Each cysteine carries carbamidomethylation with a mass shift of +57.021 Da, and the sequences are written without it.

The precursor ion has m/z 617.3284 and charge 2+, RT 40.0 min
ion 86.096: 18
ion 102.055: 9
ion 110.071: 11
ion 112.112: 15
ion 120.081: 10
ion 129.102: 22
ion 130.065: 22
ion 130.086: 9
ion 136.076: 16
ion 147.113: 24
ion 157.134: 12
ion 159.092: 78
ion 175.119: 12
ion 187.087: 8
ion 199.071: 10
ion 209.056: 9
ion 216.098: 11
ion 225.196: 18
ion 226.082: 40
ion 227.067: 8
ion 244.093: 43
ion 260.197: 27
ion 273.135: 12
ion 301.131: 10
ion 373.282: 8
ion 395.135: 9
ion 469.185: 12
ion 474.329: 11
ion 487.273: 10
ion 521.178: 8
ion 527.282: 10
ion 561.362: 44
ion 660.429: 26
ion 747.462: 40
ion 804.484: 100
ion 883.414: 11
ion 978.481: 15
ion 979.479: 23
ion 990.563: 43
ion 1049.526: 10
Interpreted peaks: imm. L/I 86.096; a1 102.055; y1-H2O 129.102; y1-NH3 130.086; y1 147.113; imm. W 159.092; a2 216.098; b2-H2O 226.082; b2-NH3 227.067; b2 244.093; y2 260.197; internal NW-CO 273.135; internal NW 301.131; y3 373.282; b4-H2O 469.185; y4 474.329; y9-NH3++ 487.273; y5 561.362; y6 660.429; y7 747.462; y8 804.484; y9 990.563
Best match: ENWGSVSTILK (secure, 99%)
Elemental formula: C55H88N14O18
Theoretical neutral mass: 1232.6401 Da
Matched intensity: 72%
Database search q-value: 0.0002
Measured neutral mass: 1232.642 Da
Order not fixed by the main ion series: E1-N2

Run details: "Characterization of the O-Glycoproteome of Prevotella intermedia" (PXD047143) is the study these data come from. Sample organism: Prevotella intermedia ATCC 25611 = DSM 20706. Recorded for this sample: strain: ATCC 25611. Digestion enzyme: trypsin. Instrument of acquisition: Orbitrap Fusion Lumos.